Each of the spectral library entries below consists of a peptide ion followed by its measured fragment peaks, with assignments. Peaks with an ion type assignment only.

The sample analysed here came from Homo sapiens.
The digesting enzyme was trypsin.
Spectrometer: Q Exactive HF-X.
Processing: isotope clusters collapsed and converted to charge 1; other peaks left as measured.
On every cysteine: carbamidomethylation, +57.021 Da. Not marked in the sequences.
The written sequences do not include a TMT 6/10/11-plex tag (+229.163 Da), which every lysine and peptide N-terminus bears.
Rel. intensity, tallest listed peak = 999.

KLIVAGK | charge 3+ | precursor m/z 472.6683
[230.170, 999] (whole tag)
[376.275, 274] (y1)
[433.297, 912] (y2)
[504.334, 411] (y3)
[559.432, 224] (a1)
[587.427, 456] (b1)
[603.403, 382] (y4)
[672.517, 477] (a2)
[700.511, 620] (b2)
[716.487, 114] (y5)
[785.601, 374] (a3)
[813.596, 580] (b3)
[829.573, 122] (y6)
[884.668, 60] (a4)
[912.665, 248] (b4)
[983.702, 116] (b5)
[1040.724, 41] (b6)
How sure: confident

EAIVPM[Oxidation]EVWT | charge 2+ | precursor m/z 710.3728
[102.055, 126] (y1-H2O)
[104.053, 58] (imm M)
[159.092, 505] (imm W)
[230.170, 549] (whole tag)
[306.145, 84] (y2)
[359.213, 74] (b1)
[374.138, 377] (internal PM[Oxidation]E)
[430.250, 216] (b2)
[473.205, 56] (internal VPM[Oxidation]E)
[515.339, 72] (a3)
[543.334, 618] (b3)
[614.408, 64] (a4)
[642.403, 999] (b4)
[886.490, 27] (b6)
[951.534, 61] (b7-CH4SO)
[1015.534, 61] (b7)
[1236.682, 66] (b9-CH4SO)
How sure: confident

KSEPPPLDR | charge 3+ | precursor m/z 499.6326
[102.055, 21] (imm E)
[112.087, 87] (imm R-NH3)
[157.108, 21] (y1-H2O)
[158.092, 128] (y1-NH3)
[167.118, 18] (internal PP-CO)
[175.119, 956] (y1)
[195.113, 28] (internal PP)
[230.170, 475] (whole tag)
[273.120, 51] (y2-NH3)
[290.145, 27] (y2)
[326.171, 42] (internal PLD)
[347.698, 30] (y6++)
[423.223, 113] (internal PPLD)
[483.256, 28] (y4-NH3)
[520.276, 97] (internal PPPLD)
[559.433, 140] (a1)
[580.308, 42] (y5-NH3)
[587.428, 95] (b1)
[597.335, 235] (y5)
[646.465, 114] (a2)
[661.893, 94] (b8++)
[674.459, 131] (b2)
[676.376, 34] (y6-H2O)
[677.360, 53] (y6-NH3)
[694.388, 509] (y6)
[775.507, 606] (a3)
[803.502, 999] (b3)
[882.542, 26] (b4-H2O)
[900.555, 798] (b4)
[910.462, 71] (y8)
[969.612, 67] (a5)
[997.604, 169] (b5)
[1207.747, 24] (b7)
How sure: confident